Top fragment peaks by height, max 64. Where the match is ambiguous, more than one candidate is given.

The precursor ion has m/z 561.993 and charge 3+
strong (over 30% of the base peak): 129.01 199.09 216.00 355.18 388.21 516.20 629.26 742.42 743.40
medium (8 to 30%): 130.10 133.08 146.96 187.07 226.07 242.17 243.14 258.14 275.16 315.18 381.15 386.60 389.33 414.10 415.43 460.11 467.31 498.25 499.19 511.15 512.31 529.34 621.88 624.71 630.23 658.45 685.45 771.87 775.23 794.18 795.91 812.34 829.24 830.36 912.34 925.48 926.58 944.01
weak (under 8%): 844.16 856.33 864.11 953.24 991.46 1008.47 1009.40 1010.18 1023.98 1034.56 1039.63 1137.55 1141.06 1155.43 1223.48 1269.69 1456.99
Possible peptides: {"TNVTLENGILIQLQK": 0.99}
Monoisotopic mass: 1682.9567 Da
Matched intensity: 54%
Backbone bonds with an ion: 11 of 14
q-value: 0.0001
From protein: MGC82636 protein (MGC82636, Q6GPT0)
Measured neutral mass: 1682.957 Da
Annotation: 146.96 y1; 275.16 y2; 388.21 y3; 516.20 y4; 629.26 y5; 742.42 y6; 1155.43 y10; 685.45 y12 2+; 216.00 b2; 529.34 b5; 386.60 b7 2+; 829.24 b8; 415.43 b8 2+; 129.01 y1-H2O; 498.25 y4-H2O; 499.19 y4-NH3; 1137.55 y10-H2O; 511.15 b5-H2O; 315.18 y5 2+ or b3; 389.33 y3 13C; 743.40 y6 13C; 830.36 b8 13C

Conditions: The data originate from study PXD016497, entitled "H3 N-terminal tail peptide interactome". The sample was obtained from Xenopus laevis. The sample: material: egg extract; extract: biotinylated H3.3 N-terminal tail peptide pull-down, streptavidin beads. Cleavage enzyme: trypsin. The measurements used Orbitrap Fusion as the mass spectrometer and HCD for fragmentation. Expect fragment mass errors of up to 0.5 m/z.